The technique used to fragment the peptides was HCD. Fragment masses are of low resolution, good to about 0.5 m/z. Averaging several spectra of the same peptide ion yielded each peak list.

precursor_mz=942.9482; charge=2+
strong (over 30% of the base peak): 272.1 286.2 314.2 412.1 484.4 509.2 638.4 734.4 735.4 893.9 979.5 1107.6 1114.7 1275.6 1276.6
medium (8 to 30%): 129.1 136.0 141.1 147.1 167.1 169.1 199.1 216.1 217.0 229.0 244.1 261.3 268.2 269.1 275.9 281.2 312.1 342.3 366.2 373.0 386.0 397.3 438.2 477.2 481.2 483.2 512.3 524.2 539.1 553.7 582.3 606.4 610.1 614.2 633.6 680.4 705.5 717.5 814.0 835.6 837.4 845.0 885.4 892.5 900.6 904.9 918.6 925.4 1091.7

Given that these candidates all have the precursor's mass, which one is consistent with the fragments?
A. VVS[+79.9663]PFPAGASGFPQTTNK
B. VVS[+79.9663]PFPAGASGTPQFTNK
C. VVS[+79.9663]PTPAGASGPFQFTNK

Option: B; peptide: VVS[+79.9663]PFPAGASGTPQFTNK.

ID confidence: 99%
Peak assignments: y(1)-H2O at 129.1; y(1) at 147.1; b(2) at 199.1; y(2)-NH3 at 244.1; y(2) at 261.3; b(3)-H3PO4 at 268.2; b(3) at 366.2; y(4) at 509.2; b(5)-H3PO4 at 512.3; a(5) at 582.3; y(13)++ at 638.4; b(7)-H3PO4 at 680.4; y(6)-NH3 at 717.5; y(6) at 734.4; y(6) iso1 at 735.4; y(7) or b(8) at 835.6; y(8) at 892.5; precursor-H3PO4++ at 893.9; y(9) at 979.5; y(11) at 1107.6; y(13) at 1275.6; y(13) iso1 at 1276.6